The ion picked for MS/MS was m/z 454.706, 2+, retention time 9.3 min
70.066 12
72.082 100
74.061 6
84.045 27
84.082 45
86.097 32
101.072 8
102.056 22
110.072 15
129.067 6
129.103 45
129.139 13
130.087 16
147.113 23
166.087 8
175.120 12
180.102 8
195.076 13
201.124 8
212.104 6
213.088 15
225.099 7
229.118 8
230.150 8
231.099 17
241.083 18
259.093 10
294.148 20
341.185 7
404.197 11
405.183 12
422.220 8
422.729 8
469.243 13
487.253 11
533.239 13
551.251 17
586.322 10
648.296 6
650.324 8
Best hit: EEVEQM(ox)K
How sure: very likely
Molecular formula: C36H61N9O16S; Intensity explained: 70%; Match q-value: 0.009; Taxon: Homo sapiens
Fragment assignments:
m/z 72.082: Imm-V
m/z 84.045: Imm-E-H2O
m/z 84.082: Imm-K-NH3
m/z 101.072: Imm-Q
m/z 102.056: a1
m/z 129.103: y1-H2O
m/z 130.087: y1-NH3
m/z 147.113: y1
m/z 201.124: int EV-CO
m/z 229.118: int EV
m/z 230.150: y2-CH4SO
m/z 231.099: a2
m/z 241.083: b2-H2O
m/z 259.093: b2
m/z 294.148: y2
m/z 404.197: y3-H2O
m/z 405.183: y3-NH3
m/z 487.253: y4-CH4SO
m/z 533.239: y4-H2O
m/z 551.251: y4
m/z 586.322: y5-CH4SO
m/z 650.324: y5

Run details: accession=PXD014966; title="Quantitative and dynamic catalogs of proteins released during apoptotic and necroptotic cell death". The sample originates from Homo sapiens. The sample: time: 7 h; method: label-free. The proteins had been digested by trypsin. Fragmentation used: HCD.